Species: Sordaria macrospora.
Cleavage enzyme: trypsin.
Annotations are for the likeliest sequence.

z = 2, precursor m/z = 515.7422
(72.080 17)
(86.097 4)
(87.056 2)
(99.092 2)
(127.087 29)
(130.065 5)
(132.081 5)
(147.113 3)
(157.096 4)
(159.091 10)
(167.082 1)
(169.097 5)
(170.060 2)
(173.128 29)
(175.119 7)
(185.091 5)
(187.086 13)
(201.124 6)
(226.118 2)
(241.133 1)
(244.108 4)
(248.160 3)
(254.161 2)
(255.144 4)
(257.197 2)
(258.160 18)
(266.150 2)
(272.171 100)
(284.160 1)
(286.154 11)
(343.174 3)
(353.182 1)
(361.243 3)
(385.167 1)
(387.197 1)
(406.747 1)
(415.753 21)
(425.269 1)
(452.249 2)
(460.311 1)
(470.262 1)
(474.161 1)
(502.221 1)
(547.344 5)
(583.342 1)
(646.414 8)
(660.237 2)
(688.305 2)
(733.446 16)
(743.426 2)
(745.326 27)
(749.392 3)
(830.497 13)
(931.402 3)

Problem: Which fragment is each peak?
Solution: 175.12: y1+, 272.17: y2+, 387.20: y3+, 502.22: y4+, 688.31: y5+, 745.33: y6+, 931.40: y7+, 286.15: b2+, 343.17: b3+, 254.16: y2-H2O+, 255.14: y2-NH3+, 258.16: a2+, 244.11: internal WG, 474.16: internal GWDD, 72.08: imm(V), 159.09: imm(W)

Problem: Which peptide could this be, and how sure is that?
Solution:
#1 VWGWDDPR (confident)